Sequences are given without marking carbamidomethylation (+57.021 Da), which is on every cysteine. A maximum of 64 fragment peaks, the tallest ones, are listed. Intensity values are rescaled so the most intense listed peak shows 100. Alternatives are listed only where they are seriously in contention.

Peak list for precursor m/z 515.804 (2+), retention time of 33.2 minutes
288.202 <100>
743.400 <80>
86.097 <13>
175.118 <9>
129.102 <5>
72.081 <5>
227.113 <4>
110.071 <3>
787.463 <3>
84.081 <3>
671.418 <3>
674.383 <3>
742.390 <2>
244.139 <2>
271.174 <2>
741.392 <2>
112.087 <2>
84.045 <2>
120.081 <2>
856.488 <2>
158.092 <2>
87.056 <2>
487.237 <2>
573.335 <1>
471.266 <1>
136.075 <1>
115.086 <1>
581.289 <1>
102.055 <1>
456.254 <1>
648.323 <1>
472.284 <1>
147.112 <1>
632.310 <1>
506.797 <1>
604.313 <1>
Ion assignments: y1 +R 175.118, y2 +I 288.202, y5 +VAD 573.335, y6 +T 674.383, y7 +L 787.463, y8 2+ +R 472.284, b2 +SR 244.139, b7 743.400, b8 +I 856.488, y1-NH3 158.092, y2-NH3 271.174, y4-H2O 456.254, b2-NH3 227.113, p-H2O 2+ 506.797, imm V 72.081, imm L/I 86.097, imm R-NH3 112.087
First choice: SRLTVADIR
Confidence: near certain, 99%
PTMs: none; Monoisotopic mass: 1029.5931 Da; Matched intensity: 87%; Cleavages seen: 6 of 8; Source protein: Glucose-6-phosphate 1-dehydrogenase (G6PD, P11413); Location: 73-81; Taxon: Homo sapiens; Observed mass: 1029.593 Da

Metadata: The sample material stems from Homo sapiens. Sample conditions: strain: HEK293T; material: immunoprecipitated Flag-tagged G6PD (gel band); extract: anti-Flag immunoprecipitation, in-gel tryptic digest. Cleavage enzyme: trypsin. Acquired on Q Exactive with HCD.